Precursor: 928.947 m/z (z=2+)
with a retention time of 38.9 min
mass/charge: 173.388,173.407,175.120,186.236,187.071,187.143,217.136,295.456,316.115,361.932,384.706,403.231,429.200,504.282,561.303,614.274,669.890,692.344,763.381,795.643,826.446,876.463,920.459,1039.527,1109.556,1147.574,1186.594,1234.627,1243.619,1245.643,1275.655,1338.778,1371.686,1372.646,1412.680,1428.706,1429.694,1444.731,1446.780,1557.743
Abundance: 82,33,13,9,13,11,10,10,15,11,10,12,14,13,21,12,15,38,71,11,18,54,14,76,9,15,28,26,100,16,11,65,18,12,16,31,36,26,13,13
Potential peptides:
1. IGEEGQGFYIAMGTLDR (confidence 0.99)
Mods: none | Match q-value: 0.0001 | From protein: Acyl-CoA dehydrogenase (acdA3, A0A0D8FWK1) | Organism: Ferrimicrobium acidiphilum | Precursor neutral mass: 1855.879 Da | Order not shown by the fragments: I1-E3, L15-D16
Identified fragments: 175.120 (y1), 187.071 (internal-GE), 316.115 (internal-GEE), 403.231 (y3), 429.200 (b4), 504.282 (y4), 561.303 (y5), 692.344 (y6), 763.381 (y7), 876.463 (y8), 1039.527 (y9), 1186.594 (y10), 1243.619 (y11), 1371.686 (y12), 1428.706 (y13), 1557.743 (y14)

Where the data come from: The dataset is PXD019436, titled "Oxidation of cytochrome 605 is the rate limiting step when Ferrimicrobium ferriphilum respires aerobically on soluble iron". Derived from Ferrimicrobium acidiphilum DSM 19497. The sample: run type: fraction series; strain: DSM 19497; material: cells; fraction: basic reverse phase fraction 10. The protein sample was treated with trypsin for digestion. Acquired on Orbitrap Fusion with HCD.